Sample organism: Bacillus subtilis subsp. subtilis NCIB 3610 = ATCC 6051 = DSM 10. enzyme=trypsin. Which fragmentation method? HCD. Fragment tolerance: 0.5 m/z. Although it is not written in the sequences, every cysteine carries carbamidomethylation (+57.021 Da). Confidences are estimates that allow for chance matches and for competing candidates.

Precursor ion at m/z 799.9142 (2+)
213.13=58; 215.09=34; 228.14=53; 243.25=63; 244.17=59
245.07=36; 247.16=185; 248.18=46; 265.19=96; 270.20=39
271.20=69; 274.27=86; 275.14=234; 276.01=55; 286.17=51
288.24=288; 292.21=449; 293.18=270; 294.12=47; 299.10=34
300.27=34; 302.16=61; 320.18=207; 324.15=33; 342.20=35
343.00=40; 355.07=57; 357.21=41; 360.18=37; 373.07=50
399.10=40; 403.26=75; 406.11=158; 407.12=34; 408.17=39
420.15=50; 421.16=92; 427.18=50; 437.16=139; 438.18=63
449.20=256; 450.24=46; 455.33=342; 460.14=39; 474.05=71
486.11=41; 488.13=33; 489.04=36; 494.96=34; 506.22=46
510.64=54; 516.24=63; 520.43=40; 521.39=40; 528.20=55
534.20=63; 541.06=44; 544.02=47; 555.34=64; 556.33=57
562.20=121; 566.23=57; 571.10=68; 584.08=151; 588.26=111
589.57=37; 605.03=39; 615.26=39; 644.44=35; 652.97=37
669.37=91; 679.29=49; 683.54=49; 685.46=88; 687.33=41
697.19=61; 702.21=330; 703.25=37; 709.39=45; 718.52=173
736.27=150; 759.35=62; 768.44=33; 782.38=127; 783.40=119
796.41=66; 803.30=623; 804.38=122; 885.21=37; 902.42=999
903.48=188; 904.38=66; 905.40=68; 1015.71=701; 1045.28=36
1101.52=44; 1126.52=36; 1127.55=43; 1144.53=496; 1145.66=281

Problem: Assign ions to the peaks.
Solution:
m/z 288.24: y2
m/z 588.26: y5
m/z 702.21: y6
m/z 803.30: y7
m/z 902.42: y8
m/z 1015.71: y9
m/z 1144.53: y10
m/z 718.52: y12++
m/z 292.21: b2
m/z 455.33: b3
m/z 584.08: b4
m/z 697.19: b5
m/z 796.41: b6
m/z 449.20: b7++
m/z 1126.52: y10-H2O
m/z 1127.55: y10-NH3
m/z 274.27: b2-H2O
m/z 275.14: b2-NH3
m/z 437.16: b3-H2O
m/z 566.23: b4-H2O
m/z 679.29: b5-H2O
m/z 427.18: a3
m/z 669.37: a5
m/z 703.25: y6 13C
m/z 804.38: y7 13C
m/z 903.48: y8 13C
m/z 1145.66: y10 13C

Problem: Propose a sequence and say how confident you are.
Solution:
1. YKYEIVTNNGEIR (prob. 0.99)

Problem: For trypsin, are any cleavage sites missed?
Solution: 1 in total, after K2.